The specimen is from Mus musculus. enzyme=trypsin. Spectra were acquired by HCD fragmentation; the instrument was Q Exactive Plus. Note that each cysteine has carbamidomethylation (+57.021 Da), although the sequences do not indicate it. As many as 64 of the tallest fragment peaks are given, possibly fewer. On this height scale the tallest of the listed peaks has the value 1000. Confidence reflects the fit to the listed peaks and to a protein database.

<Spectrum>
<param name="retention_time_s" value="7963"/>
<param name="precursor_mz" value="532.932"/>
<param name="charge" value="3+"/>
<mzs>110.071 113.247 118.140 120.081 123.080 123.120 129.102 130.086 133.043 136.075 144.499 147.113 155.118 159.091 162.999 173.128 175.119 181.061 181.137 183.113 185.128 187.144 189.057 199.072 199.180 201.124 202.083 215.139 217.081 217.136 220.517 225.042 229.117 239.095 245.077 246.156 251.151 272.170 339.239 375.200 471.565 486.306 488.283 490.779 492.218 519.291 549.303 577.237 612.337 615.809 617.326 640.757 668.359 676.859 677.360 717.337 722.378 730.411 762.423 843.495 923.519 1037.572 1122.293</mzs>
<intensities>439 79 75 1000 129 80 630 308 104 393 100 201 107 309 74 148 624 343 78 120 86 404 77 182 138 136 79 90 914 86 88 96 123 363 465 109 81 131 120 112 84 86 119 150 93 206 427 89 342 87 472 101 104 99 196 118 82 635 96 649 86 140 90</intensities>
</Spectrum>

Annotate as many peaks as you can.
immonium H = 110.071 | y(1) = 175.119 | a(2) = 217.081 | b(2) = 245.077 | y(4) = 488.283 | y(8)^2 = 490.779 | y(9)^2 = 519.291 | y(11)^2 = 612.337 | y(5) = 617.326 | y(12)^2 = 676.859 | y(6) = 730.411 | y(7) = 843.495 | y(9) = 1037.572

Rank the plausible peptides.
DEESVGHLLEEALR [confident]